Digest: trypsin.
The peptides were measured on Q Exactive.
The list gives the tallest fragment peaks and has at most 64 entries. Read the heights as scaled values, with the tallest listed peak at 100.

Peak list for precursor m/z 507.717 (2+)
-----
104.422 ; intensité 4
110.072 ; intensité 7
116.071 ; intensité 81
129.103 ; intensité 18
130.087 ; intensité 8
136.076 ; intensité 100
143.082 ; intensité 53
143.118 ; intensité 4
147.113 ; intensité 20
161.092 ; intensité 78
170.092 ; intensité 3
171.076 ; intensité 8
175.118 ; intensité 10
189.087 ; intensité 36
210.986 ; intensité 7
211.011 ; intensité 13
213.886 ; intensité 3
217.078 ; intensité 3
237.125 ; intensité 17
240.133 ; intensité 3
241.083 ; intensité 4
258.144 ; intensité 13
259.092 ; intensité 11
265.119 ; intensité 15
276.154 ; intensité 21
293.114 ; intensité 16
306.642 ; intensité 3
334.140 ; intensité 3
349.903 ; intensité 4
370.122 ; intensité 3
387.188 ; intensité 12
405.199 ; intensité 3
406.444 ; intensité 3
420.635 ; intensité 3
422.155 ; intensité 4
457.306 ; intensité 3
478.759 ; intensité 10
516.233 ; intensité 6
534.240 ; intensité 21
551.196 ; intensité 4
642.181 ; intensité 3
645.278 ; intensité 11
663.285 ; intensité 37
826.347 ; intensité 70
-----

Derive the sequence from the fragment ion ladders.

For precursor m/z 507.717 and charge 2+: neutral mass 1013.419 Da.

y series, C-terminal residue first, counted from water plus a proton (19.018):
y1 147.113: +128.095 = K
y2 276.154: +129.041 = E
y3 405.199: +129.045 = E
y4 534.240: +129.041 = E
y5 663.285: +129.045 = E
y6 826.347: +163.062 = Y
From the last y ion to the whole peptide (MH+): 188.08 = perhaps G + M, or S + T (order unknown)

So far the sequence reads [188.08]YEEEEK, with masses in place of the unread parts.

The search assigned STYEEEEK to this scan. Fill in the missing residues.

188.08 Da is ST, whose residues add up to 188.080.
Peptide mass: 1013.419 Da (calculated).

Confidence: very high
Annotation: 129.103 (y1-H2O), 130.087 (y1-NH3), 136.076 (Y immonium), 147.113 (y1), 161.092 (a2), 171.076 (b2-H2O), 189.087 (b2), 237.125 (TY-CO internal), 241.083 (EE-H2O internal), 258.144 (y2-H2O), 259.092 (EE internal), 265.119 (TY internal), 276.154 (y2), 293.114 (YE internal), 334.140 (b3-H2O), 387.188 (y3-H2O), 405.199 (y3), 422.155 (YEE internal), 516.233 (y4-H2O), 534.240 (y4), 551.196 (YEEE internal), 645.278 (y5-H2O), 663.285 (y5), 826.347 (y6)